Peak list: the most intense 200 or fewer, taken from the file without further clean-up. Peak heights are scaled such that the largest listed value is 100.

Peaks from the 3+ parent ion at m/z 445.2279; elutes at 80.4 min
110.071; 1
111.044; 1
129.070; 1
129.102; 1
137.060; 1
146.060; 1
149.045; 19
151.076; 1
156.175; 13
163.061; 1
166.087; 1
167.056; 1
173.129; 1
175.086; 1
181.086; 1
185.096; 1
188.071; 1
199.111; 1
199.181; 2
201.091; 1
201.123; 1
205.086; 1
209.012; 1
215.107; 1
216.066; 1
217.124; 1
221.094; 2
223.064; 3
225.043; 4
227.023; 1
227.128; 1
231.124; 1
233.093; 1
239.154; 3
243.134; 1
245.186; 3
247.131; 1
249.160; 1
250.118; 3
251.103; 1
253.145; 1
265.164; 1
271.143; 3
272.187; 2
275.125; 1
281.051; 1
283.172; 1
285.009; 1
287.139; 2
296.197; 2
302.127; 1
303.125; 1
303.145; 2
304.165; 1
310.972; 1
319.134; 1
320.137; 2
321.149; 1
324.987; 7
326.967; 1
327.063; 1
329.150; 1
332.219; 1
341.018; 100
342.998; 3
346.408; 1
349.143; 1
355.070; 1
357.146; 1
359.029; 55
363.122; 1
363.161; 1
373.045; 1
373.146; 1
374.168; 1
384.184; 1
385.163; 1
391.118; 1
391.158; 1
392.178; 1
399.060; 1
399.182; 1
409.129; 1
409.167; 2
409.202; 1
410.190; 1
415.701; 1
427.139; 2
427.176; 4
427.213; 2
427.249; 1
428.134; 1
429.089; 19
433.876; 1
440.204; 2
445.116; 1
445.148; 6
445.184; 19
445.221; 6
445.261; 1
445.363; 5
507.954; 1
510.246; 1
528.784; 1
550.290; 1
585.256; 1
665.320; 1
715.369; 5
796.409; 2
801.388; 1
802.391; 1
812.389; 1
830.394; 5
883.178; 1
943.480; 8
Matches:
1. NYLIDFKHHF - 90%
Calculated monoisotopic mass: 1332.6615 Da; Mass error: +0.3 ppm; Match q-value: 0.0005; Protein: Testis-expressed protein 10 (TEX10, Q9NXF1); Position in protein: 386-395; Protein's organism: Homo sapiens; Measured neutral mass: 1332.662 Da; Stretches of unproven order: N1-Y2, F6-K7
Assigned peaks: [(110.071, "imm(H)"), (166.087, "y1"), (250.118, "a2"), (303.145, "y2"), (374.168, "b3-NH3"), (415.701, "y6(2+)"), (440.204, "y3"), (528.784, "y8(2+)"), (550.290, "y4-H2O"), (715.369, "y5"), (812.389, "y6-H2O"), (830.394, "y6"), (943.480, "y7")]

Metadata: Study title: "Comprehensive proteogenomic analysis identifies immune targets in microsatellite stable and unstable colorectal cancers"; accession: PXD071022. This sample is of Homo sapiens origin. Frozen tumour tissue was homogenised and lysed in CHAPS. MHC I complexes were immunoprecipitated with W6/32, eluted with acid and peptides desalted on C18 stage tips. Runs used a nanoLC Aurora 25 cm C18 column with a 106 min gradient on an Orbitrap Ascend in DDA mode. Recorded for this sample: material: primary tumor tissue (sigmoid colon); clinical group: colon adenocarcinoma; extract: HLA class I peptides (W6/32 immunoprecipitation). Note that the peptides were measured with no protease digestion. Instrument of acquisition: Orbitrap Ascend.